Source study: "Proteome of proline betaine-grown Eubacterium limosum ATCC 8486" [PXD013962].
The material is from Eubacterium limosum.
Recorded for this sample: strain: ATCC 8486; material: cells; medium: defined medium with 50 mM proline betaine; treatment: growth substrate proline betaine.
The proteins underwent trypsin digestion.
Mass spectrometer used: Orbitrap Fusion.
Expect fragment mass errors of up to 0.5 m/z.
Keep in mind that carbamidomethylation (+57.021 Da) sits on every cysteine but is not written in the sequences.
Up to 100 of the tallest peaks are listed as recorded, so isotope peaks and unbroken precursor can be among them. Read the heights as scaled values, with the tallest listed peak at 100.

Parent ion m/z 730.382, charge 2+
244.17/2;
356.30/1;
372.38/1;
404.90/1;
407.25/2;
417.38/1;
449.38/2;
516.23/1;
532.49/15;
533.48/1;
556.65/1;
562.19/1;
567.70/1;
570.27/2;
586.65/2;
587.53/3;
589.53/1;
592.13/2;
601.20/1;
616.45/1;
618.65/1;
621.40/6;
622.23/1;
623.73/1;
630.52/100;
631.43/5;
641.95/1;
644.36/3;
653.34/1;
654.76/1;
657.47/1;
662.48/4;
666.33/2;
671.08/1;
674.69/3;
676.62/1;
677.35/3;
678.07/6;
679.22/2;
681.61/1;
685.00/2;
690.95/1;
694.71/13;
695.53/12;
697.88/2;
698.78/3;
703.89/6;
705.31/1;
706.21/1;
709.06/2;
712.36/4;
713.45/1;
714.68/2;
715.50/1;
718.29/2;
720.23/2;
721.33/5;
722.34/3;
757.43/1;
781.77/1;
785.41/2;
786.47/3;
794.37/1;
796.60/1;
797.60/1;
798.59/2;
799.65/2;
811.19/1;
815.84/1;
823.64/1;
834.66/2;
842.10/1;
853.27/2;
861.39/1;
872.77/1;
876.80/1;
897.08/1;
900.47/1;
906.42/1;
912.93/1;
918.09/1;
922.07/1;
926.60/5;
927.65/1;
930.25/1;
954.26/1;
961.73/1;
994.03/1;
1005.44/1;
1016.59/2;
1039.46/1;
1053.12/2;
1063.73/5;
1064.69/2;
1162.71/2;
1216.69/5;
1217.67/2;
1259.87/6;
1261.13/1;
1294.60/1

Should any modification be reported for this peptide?
The answer is no.

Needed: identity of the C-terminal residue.
Lysine [K].

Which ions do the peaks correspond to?
532.49 y8^2, 630.52 y10^2, 678.07 y11-18^2, 698.78 y5, 926.60 y7, 927.65 y7 iso1, 1063.73 y8, 1064.69 y8 iso1, 1216.69 b10, 1217.67 b10 iso1, 1259.87 y10

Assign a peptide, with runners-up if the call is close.
SIPVHDIQYYPK, almost certain

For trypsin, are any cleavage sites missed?
Count: 0.

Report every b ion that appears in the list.
b10.